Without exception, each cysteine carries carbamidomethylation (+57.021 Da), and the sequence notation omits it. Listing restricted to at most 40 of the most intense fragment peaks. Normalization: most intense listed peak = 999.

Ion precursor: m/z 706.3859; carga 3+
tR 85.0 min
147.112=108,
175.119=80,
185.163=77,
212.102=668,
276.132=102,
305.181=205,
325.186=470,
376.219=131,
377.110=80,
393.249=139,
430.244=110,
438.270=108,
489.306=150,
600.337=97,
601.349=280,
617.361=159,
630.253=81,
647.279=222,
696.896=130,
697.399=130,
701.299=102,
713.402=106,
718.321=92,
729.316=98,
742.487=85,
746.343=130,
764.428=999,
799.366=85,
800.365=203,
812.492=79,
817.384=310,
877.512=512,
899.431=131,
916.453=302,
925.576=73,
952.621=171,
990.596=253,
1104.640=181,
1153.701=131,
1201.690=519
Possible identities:
#1 VNSQM(ox)AVAVPNLIFQIASAK | 99%
Molecular formula: C94H157N25O28S
Calculated mass: 2116.1351 Da
Matched intensity: 79%
Bond coverage: 13 of 19
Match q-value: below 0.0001
Source protein: Poly [ADP-ribose] polymerase (A0A7M7T8N1)
Position in protein: 162-181
Protein's organism: Nasonia vitripennis
Neutral mass: 2116.136 Da
Marked peaks: {"y1": 147.112, "internal PN": 212.102, "internal FQ": 276.132, "y3": 305.181, "internal PNL": 325.186, "y4": 376.219, "internal PNLI": 438.270, "y5": 489.306, "y6-NH3": 600.337, "y11++": 601.349, "y6": 617.361, "b6-NH3": 630.253, "b6": 647.279, "b7-NH3": 729.316, "b7": 746.343, "y7": 764.428, "b8-NH3": 800.365, "b8": 817.384, "y8": 877.512, "b9-NH3": 899.431, "b9": 916.453, "y9": 990.596, "y10": 1104.640, "y11": 1201.690}

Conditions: Sample from Nasonia vitripennis. The digestion used trypsin. MS used: Q Exactive HF.